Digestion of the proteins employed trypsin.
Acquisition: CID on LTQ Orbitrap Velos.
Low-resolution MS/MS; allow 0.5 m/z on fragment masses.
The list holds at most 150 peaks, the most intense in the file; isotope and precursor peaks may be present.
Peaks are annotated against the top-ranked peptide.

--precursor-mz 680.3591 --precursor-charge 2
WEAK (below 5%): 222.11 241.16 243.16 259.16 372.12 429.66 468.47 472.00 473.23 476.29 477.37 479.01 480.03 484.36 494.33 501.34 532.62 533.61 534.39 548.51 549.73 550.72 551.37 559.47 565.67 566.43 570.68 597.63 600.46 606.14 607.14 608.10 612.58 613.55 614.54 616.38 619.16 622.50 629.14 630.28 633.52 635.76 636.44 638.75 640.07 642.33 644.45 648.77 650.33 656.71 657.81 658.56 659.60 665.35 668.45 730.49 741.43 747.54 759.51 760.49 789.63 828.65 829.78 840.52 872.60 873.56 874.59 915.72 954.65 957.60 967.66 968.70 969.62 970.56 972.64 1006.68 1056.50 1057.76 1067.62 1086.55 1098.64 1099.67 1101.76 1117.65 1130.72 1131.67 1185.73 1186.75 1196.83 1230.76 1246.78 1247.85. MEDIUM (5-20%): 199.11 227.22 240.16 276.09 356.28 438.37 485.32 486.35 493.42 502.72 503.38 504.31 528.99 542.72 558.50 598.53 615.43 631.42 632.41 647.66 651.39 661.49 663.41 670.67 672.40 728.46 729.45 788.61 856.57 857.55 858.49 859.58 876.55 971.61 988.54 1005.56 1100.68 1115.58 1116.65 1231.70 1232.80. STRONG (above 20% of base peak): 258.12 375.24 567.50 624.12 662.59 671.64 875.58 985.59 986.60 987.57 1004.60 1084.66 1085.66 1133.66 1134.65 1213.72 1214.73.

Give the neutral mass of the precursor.
Taking the proton mass 1.00728 off the m/z and then multiplying by 2 gives 1358.704 Da.

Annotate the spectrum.
227.22 b2+, 356.28 b3+, 375.24 y3+, 438.37 y7++, 485.32 b4+, 486.35 y4-H2O+, 493.42 b8++, 504.31 y4+, 558.50 y9-H2O++, 567.50 y9++, 615.43 y5-NH3+, 616.38 y5-NH3+ 13C, 624.12 y10++, 632.41 y5+, 633.52 y5+ 13C, 671.64 prec-H2O++, 728.46 b6+, 788.61 y6+, 789.63 y6+ 13C, 856.57 b7+, 858.49 y7-NH3+, 859.58 y7-NH3+ 13C, 875.58 y7+, 876.55 y7+ 13C, 985.59 b8+, 986.60 b8+ 13C, 1004.60 y8+, 1005.56 y8+ 13C, 1067.62 b9-NH3+, 1084.66 b9+, 1085.66 b9+ 13C, 1115.58 y9-H2O+, 1116.65 y9-NH3+, 1117.65 y9-NH3+ 13C, 1133.66 y9+, 1134.65 y9+ 13C, 1213.72 b10+, 1214.73 b10+ 13C, 1246.78 y10+, 1247.85 y10+ 13C

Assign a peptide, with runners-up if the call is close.
ILEESRQEVEK
P(correct): 0.99

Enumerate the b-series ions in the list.
b2, b3, b4, b6, b7, b8, b9 and b10.

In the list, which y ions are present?
y3, y4, y5, y6, y7, y8, y9 and y10.

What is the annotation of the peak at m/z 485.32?
Assignment for m/z 485.32: b4+, i.e. the first 4 residues (ILEE), charge 1+.

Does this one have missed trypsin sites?
1, on the C-terminal side of R6.